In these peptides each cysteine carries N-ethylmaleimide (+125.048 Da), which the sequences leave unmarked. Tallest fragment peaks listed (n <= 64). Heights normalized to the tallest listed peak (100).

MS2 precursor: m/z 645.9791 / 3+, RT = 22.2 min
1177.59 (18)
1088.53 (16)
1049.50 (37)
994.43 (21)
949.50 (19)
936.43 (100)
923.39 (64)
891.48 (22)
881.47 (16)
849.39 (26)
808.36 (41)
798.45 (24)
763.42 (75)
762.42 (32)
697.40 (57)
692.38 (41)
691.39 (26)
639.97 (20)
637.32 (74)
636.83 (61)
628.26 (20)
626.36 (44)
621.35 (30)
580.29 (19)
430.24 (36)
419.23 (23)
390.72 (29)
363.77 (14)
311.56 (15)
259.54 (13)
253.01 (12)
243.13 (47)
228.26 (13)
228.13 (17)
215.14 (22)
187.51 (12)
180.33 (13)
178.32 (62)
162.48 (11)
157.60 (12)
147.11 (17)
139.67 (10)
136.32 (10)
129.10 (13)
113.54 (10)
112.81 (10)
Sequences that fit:
1) RTTAPVATGSADGSDESSVK	fairly confident, 90%
Calculated monoisotopic mass: 1934.9181 Da
Error: -1.4 ppm
Intensity explained: 28%
Backbone bonds with an ion: 7 of 19
Source protein: High-temperature-induced dauer-formation protein-domain containing protein (FGENESH: predicted gene_5.70, A0A0K3CA81)
Position in protein: 364-383
Taxon: Rhodotorula toruloides
Measured neutral mass: 1934.915 Da
Residues the ladder does not order: R1-A4, P5-V6, T8-S10, G13-V19
Identified fragments: 923.39 = y9, 697.40 = b7, 626.36 = b6, 808.36 = y8, 430.24 = b4, 390.72 = b8-H2O++, 419.23 = b9-H2O++, 994.43 = y10, 639.97 = parent-H2O+++, 147.11 = y1, 129.10 = y1-H2O

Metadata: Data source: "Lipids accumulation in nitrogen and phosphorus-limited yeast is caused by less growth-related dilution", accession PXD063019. Organisms in this study: Yarrowia lipolytica and Rhodotorula toruloides. The sample: strain: IFO0880; material: cells; method: label-free data-dependent acquisition, Orbitrap Fusion Lumos. The proteins had been digested by trypsin. Fragment ions were generated by HCD.